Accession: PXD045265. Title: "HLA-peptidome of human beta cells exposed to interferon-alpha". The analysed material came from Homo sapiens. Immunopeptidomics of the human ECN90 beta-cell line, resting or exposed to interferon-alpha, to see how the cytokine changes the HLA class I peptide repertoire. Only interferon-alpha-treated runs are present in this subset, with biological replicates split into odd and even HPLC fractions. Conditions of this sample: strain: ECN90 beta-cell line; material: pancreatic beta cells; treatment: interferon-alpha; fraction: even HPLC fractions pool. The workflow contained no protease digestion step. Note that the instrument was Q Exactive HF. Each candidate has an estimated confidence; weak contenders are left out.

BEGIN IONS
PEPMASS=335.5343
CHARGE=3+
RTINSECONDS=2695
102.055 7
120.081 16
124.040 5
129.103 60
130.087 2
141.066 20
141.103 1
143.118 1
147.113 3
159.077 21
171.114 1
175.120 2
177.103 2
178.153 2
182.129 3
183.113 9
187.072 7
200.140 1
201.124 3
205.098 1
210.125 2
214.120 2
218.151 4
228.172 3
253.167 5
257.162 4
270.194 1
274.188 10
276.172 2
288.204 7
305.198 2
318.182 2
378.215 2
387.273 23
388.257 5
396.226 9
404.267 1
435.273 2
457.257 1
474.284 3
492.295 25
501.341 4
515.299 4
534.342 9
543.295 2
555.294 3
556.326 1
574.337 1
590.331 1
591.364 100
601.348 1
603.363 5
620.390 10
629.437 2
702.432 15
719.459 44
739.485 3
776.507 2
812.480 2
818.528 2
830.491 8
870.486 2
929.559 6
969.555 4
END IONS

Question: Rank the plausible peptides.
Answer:
- GEVKGFLRV | 0.99

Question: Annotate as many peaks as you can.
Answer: 591.364 -> y5 | 719.459 -> y6 | 387.273 -> y3 | 159.077 -> a2 | 120.081 -> Imm-F | 702.432 -> y6-NH3 | 274.188 -> y2 | 534.342 -> y4 | 396.226 -> b4-H2O | 102.055 -> Imm-E | 187.072 -> b2 | 929.559 -> y8-H2O | 257.162 -> y2-NH3 | 474.284 -> y8++ | 228.172 -> int. VK | 818.528 -> y7 | 870.486 -> b8-NH3 | 177.103 -> int. GF-CO | 318.182 -> int. GFL | 205.098 -> int. GF | 574.337 -> y5-NH3 | 270.194 -> int. LR